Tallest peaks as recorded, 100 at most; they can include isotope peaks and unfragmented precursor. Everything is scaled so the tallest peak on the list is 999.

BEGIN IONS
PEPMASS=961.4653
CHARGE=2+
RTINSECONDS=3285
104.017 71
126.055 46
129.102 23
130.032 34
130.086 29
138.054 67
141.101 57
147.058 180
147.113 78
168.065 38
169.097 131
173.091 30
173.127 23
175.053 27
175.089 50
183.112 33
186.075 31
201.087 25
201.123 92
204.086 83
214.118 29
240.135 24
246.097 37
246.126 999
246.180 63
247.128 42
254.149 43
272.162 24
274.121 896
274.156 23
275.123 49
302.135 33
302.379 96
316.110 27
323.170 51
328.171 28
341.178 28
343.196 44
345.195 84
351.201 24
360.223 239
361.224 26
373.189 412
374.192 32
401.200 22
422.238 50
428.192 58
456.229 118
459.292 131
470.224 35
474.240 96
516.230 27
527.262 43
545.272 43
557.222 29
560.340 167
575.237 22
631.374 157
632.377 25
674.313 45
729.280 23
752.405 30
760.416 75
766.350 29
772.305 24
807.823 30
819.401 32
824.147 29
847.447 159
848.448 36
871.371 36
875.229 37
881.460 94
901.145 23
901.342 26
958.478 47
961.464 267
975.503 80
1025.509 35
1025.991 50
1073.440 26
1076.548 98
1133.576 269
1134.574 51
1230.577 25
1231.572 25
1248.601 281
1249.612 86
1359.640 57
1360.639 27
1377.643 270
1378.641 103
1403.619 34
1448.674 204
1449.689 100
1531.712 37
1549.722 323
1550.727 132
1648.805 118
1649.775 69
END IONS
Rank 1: C[+71.0371]VVTAEDGTQSEATVNVK
Confidence: favoured
Assignments: 129.10 is y1-H2O, 130.09 is y1-NH3, 147.06 is a1, 147.11 is y1, 173.09 is int. TA, 173.13 is int. VT-CO, 183.11 is int. VT-H2O, 201.09 is int. AE, 201.12 is int. VT, 214.12 is int. VN, 246.13 is a2, 246.18 is y2, 247.13 is a2+i, 254.15 is int. VTA-H2O, 272.16 is int. VTA, 274.12 is b2, 275.12 is b2+i, 302.14 is int. TAE, 316.11 is int. AED, 343.20 is y3-NH3, 345.20 is a3, 360.22 is y3, 361.22 is y3+i, 373.19 is b3, 374.19 is b3+i, 401.20 is int. VTAE, 456.23 is b4-H2O, 459.29 is y4, 474.24 is b4, 527.26 is b5-H2O, 545.27 is b5, 560.34 is y5, 631.37 is y6, 632.38 is y6+i, 674.31 is b6, 760.42 is y7, 847.45 is y8, 848.45 is y8+i, 958.48 is y9-NH3, 961.46 is precursor^2, 975.50 is y9, 1076.55 is y10, 1133.58 is y11, 1134.57 is y11+i, 1230.58 is y12-H2O, 1231.57 is y12-H2O+i, 1248.60 is y12, 1249.61 is y12+i, 1359.64 is y13-H2O, 1360.64 is y13-H2O+i, 1377.64 is y13, 1378.64 is y13+i, 1448.67 is y14, 1449.69 is y14+i, 1531.71 is y15-H2O, 1549.72 is y15, 1550.73 is y15+i, 1648.81 is y16

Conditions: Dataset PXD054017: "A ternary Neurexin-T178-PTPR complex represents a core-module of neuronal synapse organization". The study's record names Mus musculus and Rattus norvegicus. Sample details: material: brain membrane fraction; treatment: none (input membranes); method: Q Exactive HF-X, HCD top25. Cleavage enzyme: trypsin. Fragmented by HCD.